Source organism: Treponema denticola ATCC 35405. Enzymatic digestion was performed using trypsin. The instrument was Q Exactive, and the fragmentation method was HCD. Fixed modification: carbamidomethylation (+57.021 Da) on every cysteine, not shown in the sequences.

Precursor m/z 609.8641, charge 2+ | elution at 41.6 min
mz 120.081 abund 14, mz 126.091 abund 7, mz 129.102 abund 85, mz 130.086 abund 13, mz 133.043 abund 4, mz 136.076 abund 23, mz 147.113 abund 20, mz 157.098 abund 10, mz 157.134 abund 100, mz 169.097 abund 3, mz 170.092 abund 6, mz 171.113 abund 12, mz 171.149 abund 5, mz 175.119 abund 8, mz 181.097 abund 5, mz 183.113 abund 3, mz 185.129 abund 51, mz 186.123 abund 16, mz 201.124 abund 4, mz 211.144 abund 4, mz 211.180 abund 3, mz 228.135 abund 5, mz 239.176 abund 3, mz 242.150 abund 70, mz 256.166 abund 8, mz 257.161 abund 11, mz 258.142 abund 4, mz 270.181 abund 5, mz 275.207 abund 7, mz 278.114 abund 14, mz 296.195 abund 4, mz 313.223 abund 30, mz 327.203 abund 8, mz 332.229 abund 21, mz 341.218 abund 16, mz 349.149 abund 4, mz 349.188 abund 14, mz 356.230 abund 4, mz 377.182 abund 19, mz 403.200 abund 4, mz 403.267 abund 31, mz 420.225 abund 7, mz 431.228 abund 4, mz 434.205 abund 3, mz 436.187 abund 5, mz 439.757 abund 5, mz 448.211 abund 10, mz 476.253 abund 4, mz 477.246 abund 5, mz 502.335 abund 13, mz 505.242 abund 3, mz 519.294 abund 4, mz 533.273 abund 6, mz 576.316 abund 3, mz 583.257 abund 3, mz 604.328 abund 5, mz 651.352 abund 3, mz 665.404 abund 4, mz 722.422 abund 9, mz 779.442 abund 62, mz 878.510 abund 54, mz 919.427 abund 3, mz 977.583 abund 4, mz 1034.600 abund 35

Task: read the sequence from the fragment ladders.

Taking the precursor at m/z 609.8641 with its charge of 2+, we get a neutral mass of 1217.714 Da.

y ladder as read from the C-terminus, with water plus a proton (19.018) as the base:
y1 147.113: +128.095 = K
y2 275.207: +128.094 = K
y3 332.229: +57.022 = G
y4 403.267: +71.038 = A
y5 502.335: +99.068 = V
y6 665.404: +163.069 = Y
y7 722.422: +57.018 = G
y8 779.442: +57.020 = G
y9 878.510: +99.068 = V
y10 977.583: +99.073 = V
y11 1034.600: +57.017 = G
Mass difference, last y ion to MH+: 184.12 = a gap, perhaps A + L/I

From the N-terminus, the b series, with one proton (1.007) as its origin:
b2 185.129: +184.122 = a gap, perhaps A + L/I
b3 242.150: +57.021 = G
b4 341.218: +99.068 = V

Putting the steps together: {184.122}GVVGGYVAGKK. This is not a full sequence.

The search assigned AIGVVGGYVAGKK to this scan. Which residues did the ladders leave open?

- AI: calculated 184.121, observed 184.122
Calculated mass 1217.713 Da; observed 1217.714 Da.

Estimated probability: 0.99
Peaks accounted for:
129.102 → y1-H2O
130.086 → y1-NH3
136.076 → immonium Y
147.113 → y1
157.098 → GV internal
157.134 → a2
171.113 → IG internal
185.129 → b2
186.123 → GK internal
228.135 → VAG internal
242.150 → b3
256.166 → GVV internal
257.161 → AGK internal
270.181 → IGV internal
275.207 → y2
278.114 → GGY internal
313.223 → a4
332.229 → y3
341.218 → b4
356.230 → VAGK internal
377.182 → VGGY internal
403.267 → y4
439.757 → y9++
502.335 → y5
665.404 → y6
722.422 → y7
779.442 → y8
878.510 → y9
977.583 → y10
1034.600 → y11